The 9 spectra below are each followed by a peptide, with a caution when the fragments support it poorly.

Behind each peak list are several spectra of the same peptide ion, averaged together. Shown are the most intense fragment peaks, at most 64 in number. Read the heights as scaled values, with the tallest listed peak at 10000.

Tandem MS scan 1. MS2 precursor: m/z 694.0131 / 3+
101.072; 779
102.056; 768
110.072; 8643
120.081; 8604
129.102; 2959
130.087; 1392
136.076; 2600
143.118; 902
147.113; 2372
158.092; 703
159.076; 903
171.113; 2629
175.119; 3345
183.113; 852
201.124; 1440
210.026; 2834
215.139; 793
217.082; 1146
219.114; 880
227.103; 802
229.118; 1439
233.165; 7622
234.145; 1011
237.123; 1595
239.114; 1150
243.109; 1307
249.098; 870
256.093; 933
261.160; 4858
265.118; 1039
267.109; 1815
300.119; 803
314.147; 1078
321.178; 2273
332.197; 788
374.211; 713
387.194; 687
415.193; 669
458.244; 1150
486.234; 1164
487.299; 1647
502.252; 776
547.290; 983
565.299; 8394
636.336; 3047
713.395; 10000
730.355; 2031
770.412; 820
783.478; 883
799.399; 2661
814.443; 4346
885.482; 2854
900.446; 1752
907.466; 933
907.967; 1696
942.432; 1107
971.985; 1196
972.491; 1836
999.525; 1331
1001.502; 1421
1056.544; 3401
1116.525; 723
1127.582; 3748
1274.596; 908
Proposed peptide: HEATRPLVFSPN(+0.98)YYQTR [90%]
Matched intensity: 28% | Bond coverage: 5 of 16 | Stretches of unproven order: A3-S10, P11-N12, Y13-T16
Explained peaks: imm H (110.07), imm F (120.08), y1 (175.12), imm Y (136.08), y5 (730.36), y16^2 isotope (972.49), b2 (267.11), y15^2 isotope (907.97), y16^2 (971.99), a2 (239.11), y7 (942.43), y15^2 (907.47), b2-H2O (249.10), SPN(+0.98) internal (300.12), imm Q (101.07), imm E (102.06), y1-NH3 (158.09)

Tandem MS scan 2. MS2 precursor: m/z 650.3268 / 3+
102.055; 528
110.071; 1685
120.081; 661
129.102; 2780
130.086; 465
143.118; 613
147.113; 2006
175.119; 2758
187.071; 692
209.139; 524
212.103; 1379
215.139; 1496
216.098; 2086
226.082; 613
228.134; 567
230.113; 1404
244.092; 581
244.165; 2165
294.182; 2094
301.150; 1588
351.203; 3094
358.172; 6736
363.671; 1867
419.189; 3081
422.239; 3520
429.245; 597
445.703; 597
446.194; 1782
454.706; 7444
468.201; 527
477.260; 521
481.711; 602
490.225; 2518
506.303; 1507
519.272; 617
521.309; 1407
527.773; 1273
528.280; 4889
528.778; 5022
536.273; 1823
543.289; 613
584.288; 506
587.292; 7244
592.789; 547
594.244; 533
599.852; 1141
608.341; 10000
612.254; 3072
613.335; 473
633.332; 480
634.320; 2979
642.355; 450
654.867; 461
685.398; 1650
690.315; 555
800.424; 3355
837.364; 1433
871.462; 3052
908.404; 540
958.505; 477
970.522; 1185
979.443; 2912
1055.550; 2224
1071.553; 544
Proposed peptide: HAQMSGPQAAVAGTVNGQPK [99%]
Matched intensity: 39% | Bond coverage: 12 of 19 | Stretches of unproven order: H1-M4, S5-G6, P7-Q8, G13-T14, G17-Q18
Explained peaks: b9^2 (454.71), y8 (800.42), b8^2 (419.19), b6 (612.25), y9 (871.46), b10 (979.44), y1-H2O (129.10), b10^2 (490.23), y2 (244.17), y1 (147.11), b9-NH3^2 (446.19), imm H (110.07), b8 (837.36), AGT internal (230.11), AGT-H2O internal (212.10), y10 (970.52), y5 (543.29), b10-NH3^2 (481.71), y4 (429.25), b9-H2O^2 (445.70), VAG internal (228.13), b9 (908.40), b6-H2O (594.24), b4 (468.20), y10-NH3^2 (477.26), y1-NH3 (130.09), y6 (642.36)

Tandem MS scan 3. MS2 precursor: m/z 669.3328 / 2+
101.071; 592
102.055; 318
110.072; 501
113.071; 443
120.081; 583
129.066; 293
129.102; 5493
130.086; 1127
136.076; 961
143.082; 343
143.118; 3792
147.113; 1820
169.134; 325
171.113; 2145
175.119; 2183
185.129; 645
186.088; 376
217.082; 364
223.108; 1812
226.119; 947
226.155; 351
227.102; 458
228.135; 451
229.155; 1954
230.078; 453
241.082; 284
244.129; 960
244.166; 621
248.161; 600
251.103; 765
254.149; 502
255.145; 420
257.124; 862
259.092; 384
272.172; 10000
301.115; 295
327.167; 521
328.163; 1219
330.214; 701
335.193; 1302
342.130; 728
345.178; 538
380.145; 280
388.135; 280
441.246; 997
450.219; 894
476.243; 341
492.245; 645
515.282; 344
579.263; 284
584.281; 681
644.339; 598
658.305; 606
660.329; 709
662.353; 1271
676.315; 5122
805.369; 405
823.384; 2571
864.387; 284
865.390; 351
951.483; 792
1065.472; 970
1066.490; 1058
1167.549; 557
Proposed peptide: GLTDKFPEDSTK [99%]
Matched intensity: 54% | Bond coverage: 9 of 11 | Stretches of unproven order: G1-L2, T3-D4
Explained peaks: y1-H2O (129.10), y6 (676.32), a2 (143.12), y7 (823.38), b2 (171.11), y1 (147.11), y3 (335.19), b6 (662.35), y1-NH3 (130.09), DK internal (244.13), y4 (450.22), y8 (951.48), PED internal (342.13), p-H2O^2 (660.33), y10^2 (584.28), TDKF internal (492.25), a3 (244.17), y6-H2O (658.31), y2 (248.16), b6-H2O (644.34), imm F (120.08), y10 (1167.55), TDK internal (345.18), TDK-H2O internal (327.17), b3-H2O (254.15), PE internal (227.10), y7-H2O (805.37), TD internal (217.08), b5 (515.28), y8^2 (476.24), imm E (102.06), y5 (579.26)

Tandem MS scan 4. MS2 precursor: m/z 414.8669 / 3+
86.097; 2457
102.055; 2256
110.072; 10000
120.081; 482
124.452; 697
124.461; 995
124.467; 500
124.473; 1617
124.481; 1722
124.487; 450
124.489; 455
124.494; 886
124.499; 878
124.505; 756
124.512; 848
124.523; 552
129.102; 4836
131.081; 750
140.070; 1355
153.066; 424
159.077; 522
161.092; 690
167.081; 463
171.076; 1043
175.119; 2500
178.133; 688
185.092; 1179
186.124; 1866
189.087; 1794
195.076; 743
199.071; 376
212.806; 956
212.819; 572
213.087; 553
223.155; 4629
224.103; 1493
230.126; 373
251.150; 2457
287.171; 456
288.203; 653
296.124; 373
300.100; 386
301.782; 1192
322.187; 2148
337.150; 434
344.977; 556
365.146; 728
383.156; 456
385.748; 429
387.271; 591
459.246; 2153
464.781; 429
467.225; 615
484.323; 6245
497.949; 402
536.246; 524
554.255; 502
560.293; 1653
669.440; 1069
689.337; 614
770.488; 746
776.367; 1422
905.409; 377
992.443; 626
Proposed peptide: HISESETHFR [99%]
Matched intensity: 44% | Bond coverage: 8 of 9 | Stretches of unproven order: H1-I2
Explained peaks: imm H (110.07), a2 (223.16), y1 (175.12), imm L/I (86.10), b2 (251.15), imm E (102.06), y3 (459.25), y2 (322.19), y4 (560.29), y6 (776.37), y8 (992.44), b4 (467.23), y5 (689.34), b5-H2O (536.25), b5 (554.26), imm F (120.08), y7 (905.41), y3^2 (230.13)

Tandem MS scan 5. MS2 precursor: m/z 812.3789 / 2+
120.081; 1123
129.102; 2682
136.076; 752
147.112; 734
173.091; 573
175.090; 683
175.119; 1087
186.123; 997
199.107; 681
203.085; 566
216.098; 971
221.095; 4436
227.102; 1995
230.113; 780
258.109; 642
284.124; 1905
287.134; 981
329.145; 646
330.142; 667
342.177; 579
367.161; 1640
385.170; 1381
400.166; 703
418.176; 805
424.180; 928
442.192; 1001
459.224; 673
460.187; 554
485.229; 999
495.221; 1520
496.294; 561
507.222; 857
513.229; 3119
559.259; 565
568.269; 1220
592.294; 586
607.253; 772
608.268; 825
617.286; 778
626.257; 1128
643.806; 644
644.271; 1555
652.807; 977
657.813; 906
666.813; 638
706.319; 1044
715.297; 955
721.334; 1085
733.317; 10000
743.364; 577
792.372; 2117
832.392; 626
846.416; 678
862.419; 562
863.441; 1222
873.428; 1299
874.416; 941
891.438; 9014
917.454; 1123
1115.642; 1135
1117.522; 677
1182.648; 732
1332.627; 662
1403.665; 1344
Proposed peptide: GKFMQEAVPEGTGAMA [99%]
Matched intensity: 65% | Bond coverage: 8 of 15 | Stretches of unproven order: G1-K2, F3-Q5, P9-E10, G11-G13, M15-A16
Explained peaks: y8 (733.32), b8 (891.44), y2 (221.10), PEGTGA internal (513.23), b7 (792.37), PE internal (227.10), PEG internal (284.12), PEGT internal (385.17), b14 (1403.67), b8-H2O (873.43), a8 (863.44), imm F (120.08), b6 (721.33), PEGTG internal (442.19), b2 (186.12), GTGA internal (287.13), GTG internal (216.10), y8-H2O (715.30), b8-NH3 (874.42), b13-H2O^2 (657.81), y6 (507.22), TGA internal (230.11), PE-CO internal (199.11), b10 (1117.52), b13 (1332.63), QEA internal (329.15), QE internal (258.11), b13^2 (666.81), y9 (832.39), b5 (592.29), y2-H2O (203.09), MQEA internal (460.19)

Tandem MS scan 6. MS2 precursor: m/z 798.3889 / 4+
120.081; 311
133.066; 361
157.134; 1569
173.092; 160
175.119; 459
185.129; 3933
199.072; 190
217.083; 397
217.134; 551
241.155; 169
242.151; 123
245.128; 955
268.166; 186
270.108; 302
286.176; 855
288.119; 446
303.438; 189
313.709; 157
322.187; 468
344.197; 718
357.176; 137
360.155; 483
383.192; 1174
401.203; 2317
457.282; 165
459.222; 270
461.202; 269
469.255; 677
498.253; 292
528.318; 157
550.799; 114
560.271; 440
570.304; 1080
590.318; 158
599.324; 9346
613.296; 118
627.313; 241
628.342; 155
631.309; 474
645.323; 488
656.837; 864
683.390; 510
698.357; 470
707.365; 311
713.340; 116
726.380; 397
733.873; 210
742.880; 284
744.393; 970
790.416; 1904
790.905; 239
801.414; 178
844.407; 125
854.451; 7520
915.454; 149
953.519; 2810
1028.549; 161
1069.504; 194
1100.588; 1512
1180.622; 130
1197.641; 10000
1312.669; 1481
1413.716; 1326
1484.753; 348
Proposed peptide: HVYVENTPLPAISDMSIGHAM(+15.99)EFFNNLK [40%]; else HVYVENTPLPAISDM(+15.99)SIGHAMEFFNNLK [20%]; else AMLQRTFDDNLDTLLGKFSDYIWDELA [10%]
Explained peaks under the best match: y6-NH3^2 (383.19), imm F (120.08), y19^2 (1069.50), y19^3 (713.34)

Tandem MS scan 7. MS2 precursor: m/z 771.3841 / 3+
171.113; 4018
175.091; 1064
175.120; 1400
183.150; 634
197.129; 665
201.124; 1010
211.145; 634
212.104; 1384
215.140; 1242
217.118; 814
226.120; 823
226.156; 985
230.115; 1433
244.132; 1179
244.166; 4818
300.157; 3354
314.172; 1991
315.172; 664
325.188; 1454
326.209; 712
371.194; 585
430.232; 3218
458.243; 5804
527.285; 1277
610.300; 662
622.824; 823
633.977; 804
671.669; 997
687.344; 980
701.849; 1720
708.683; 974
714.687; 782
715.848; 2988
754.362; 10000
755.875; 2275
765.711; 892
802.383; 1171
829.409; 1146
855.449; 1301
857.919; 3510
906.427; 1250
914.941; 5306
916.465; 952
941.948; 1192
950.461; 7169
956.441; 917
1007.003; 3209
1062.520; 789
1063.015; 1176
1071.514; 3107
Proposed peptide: GIELANGFHELTDAREQQQR [99%]
Matched intensity: 55% | Bond coverage: 11 of 19 | Stretches of unproven order: G1-I2, L11-D13, A14-Q19
Explained peaks: y16^2 (950.46), y7^2 (458.24), y15^2 (914.94), b2 (171.11), y14^2 (857.92), b3 (300.16), y17^2 (1007.00), y18^2 (1071.51), y12^2 (755.88), ELA internal (314.17), y1 (175.12), y15-NH3^2 (906.43), LT internal (215.14), y16-NH3^2 (941.95), y18-NH3^2 (1063.02), y13^2 (829.41), y17^3 (671.67), y11^2 (687.34), p-NH3^3 (765.71), y10^2 (622.82), y18-H2O^2 (1062.52), y18^3 (714.69), LT-H2O internal (197.13), ELA internal isotope (315.17)

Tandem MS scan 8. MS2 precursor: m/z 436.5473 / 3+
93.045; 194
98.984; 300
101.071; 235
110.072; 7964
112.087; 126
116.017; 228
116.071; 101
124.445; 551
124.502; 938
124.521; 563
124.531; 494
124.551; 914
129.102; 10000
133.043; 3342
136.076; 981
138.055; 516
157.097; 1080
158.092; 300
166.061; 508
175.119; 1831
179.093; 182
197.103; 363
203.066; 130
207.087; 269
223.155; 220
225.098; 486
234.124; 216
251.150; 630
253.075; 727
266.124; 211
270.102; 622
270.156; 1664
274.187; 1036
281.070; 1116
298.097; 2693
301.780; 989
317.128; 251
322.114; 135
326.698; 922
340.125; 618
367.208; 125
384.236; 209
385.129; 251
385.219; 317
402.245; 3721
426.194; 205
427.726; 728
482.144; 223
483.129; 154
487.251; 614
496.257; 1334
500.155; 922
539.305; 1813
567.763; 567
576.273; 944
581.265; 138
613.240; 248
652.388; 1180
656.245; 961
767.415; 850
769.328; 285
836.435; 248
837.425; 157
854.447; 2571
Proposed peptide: GVC(+57.02)HSDLHQVR [99%]
Matched intensity: 83% | Bond coverage: 9 of 10 | Stretches of unproven order: G1-V2
Explained peaks: a2 (129.10), imm H (110.07), y3 (402.25), imm C(cam) (133.04), C(+57.02)H internal (298.10), y7 (854.45), y1 (175.12), y4 (539.31), y4^2 (270.16), y8^2 (496.26), y5 (652.39), b2 (157.10), y2 (274.19), b6 (656.25), y9^2 (576.27), y5^2 (326.70), C(+57.02)HSD internal (500.16), y6 (767.42), y7^2 (427.73), LH internal (251.15), C(+57.02)H-CO internal (270.10), HSD internal (340.13), y8-H2O^2 (487.25), y9-NH3^2 (567.76), HS internal (225.10), HS-CO internal (197.10), y3-NH3 (385.22), y1-NH3 (158.09), b7 (769.33), HS-H2O internal (207.09), C(+57.02)HS internal (385.13), b3 (317.13), y7-H2O (836.44), imm Q (101.07), LH-CO internal (223.16), HQ internal (266.12), y3-H2O (384.24), y7-NH3 (837.43), HSD-H2O internal (322.11), SD internal (203.07), imm R-NH3 (112.09)

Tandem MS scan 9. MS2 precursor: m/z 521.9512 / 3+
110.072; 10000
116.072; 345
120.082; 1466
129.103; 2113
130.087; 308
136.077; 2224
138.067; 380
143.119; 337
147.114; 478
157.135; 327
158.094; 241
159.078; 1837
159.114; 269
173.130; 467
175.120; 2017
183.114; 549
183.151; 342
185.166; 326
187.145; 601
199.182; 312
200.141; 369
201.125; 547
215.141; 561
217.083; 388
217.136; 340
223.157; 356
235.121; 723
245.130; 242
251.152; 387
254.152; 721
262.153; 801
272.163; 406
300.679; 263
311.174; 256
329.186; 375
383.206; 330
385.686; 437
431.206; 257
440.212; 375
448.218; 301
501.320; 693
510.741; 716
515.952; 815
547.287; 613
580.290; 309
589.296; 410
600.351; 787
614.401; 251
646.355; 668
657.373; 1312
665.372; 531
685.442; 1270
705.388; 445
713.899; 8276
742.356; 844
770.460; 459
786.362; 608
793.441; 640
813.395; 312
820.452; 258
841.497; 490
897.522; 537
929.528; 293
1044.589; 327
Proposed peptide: HPERFPDAINLVR [99%]
Matched intensity: 56% | Bond coverage: 9 of 12 | Stretches of unproven order: E3-R4, P6-D7, L11-V12
Explained peaks: imm H (110.07), y12^2 (713.90), y1 (175.12), imm F (120.08), y6 (685.44), PERFPD internal (742.36), p-H2O^3 (515.95), b2 (235.12), y4 (501.32), y8 (897.52), y11^2 (665.37), y12-NH3^2 (705.39), b10^2 (589.30), b7^2 (440.21), FP-CO internal (217.14), PER internal (383.21), y9 (1044.59), b10-H2O^2 (580.29), b7-H2O^2 (431.21), y5 (614.40), FP internal (245.13), y1-NH3 (158.09)

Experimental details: Derived from Escherichia coli. Fragmentation by HCD.